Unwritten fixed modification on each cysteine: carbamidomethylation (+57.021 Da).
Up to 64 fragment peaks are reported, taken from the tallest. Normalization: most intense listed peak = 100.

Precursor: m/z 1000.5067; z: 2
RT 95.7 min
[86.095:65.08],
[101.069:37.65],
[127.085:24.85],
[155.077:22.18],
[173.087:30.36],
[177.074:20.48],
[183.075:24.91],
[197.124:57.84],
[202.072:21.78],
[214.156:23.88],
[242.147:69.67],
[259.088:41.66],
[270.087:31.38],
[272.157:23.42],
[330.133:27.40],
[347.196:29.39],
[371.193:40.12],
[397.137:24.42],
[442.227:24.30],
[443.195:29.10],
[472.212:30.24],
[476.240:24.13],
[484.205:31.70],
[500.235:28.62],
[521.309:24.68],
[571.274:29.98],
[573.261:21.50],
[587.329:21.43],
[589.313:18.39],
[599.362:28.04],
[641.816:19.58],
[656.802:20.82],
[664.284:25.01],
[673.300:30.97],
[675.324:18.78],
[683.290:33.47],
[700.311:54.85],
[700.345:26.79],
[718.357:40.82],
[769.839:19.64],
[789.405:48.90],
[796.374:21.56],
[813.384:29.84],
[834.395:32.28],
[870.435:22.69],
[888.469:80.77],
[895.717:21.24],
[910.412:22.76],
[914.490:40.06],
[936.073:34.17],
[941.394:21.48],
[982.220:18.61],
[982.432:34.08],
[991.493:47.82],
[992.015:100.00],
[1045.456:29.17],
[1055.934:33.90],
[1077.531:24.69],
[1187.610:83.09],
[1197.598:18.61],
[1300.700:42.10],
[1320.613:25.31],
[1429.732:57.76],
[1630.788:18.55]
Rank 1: QLEEAEIDAIVAEIEAEK
Chance of being right: 0.99
Precursor mass error: -0.4 ppm | Backbone bonds with an ion: 12 of 17 | From protein: Proteasome subunit alpha type (L484_026660, W9SKJ6) | Precursor neutral mass: 1998.999 Da | Order taken from the database: Q1-L2, D8-I10, A16-K18
Fragment ions:
347.20 → y3
476.24 → y4
589.31 → y5
718.36 → y6
789.41 → y7
888.47 → y8
1187.61 → y11
1300.70 → y12
1429.73 → y13
242.15 → b2
371.19 → b3
500.24 → b4
571.27 → b5
700.31 → b6
813.38 → b7
700.35 → y6-H2O
683.29 → b6-NH3
796.37 → b7-NH3
910.41 → b8-H2O
982.43 → b9-NH3
101.07 → a1
214.16 → a2
991.49 → prec-H2O++
86.10 → imm L/I

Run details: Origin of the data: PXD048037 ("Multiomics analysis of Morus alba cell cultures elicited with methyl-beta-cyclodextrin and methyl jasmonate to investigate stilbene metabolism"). Sample from Morus alba. Sample details: material: suspension culture cells; extract: total protein, phenol extraction, tryptic digest. The digestion used trypsin. Instrument = 6550 iFunnel Q-TOF LC/MS; fragmentation = CID.